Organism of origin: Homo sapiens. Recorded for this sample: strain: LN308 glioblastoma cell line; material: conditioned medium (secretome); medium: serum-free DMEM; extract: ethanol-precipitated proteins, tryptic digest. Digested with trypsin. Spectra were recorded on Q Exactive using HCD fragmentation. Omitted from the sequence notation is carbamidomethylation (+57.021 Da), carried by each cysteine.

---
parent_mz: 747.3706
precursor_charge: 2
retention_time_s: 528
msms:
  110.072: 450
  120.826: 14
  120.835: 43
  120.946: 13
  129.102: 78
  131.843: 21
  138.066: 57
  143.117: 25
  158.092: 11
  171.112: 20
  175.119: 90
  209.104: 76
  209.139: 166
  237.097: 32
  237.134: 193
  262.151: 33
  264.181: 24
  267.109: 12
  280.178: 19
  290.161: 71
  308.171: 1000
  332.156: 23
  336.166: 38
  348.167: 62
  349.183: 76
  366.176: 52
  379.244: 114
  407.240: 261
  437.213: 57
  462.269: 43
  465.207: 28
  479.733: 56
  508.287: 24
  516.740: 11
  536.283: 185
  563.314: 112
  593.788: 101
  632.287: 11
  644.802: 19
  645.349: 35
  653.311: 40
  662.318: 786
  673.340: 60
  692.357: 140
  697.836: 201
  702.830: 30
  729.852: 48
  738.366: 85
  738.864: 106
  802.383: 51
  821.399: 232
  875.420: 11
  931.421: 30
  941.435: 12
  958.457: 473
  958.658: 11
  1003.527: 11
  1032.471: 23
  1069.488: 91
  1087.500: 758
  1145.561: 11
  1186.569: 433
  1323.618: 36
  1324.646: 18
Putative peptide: VAHVEHEETLSSR - 99%
PTMs: none; Monoisotopic mass: 1492.7270 Da; Precursor mass error: -0.2 ppm; Bonds covered: 12 of 12; Protein: Glypican-3 (GPC3, P51654); Location: 375-387; Measured neutral mass: 1492.727 Da; Residues whose order the peaks leave open: none
Matched peaks: immonium H 110.07 | a2 143.12 | y1-NH3 158.09 | b2 171.11 | y1 175.12 | internal AH 209.10 | internal HV-CO 209.14 | internal HV 237.13 | y2 262.15 | internal EH 267.11 | a3 280.18 | b3-H2O 290.16 | b3 308.17 | y3-NH3 332.16 | internal HVE-H2O 348.17 | y3 349.18 | internal HVE 366.18 | a4 379.24 | b4 407.24 | internal AHVE 437.21 | y4 462.27 | y8^2 479.73 | a5 508.29 | b9^2 516.74 | b5 536.28 | y5 563.31 | y10^2 593.79 | a6 645.35 | y11-H2O^2 653.31 | y11^2 662.32 | b6 673.34 | y6 692.36 | y12^2 697.84 | p-H2O^2 738.37 | p-H2O^2 13C 738.86 | b7 802.38 | y7 821.40 | b8 931.42 | y8-NH3 941.44 | y8 958.46 | b9 1032.47 | y9-H2O 1069.49 | y9 1087.50 | b10 1145.56 | y10 1186.57 | y11 1323.62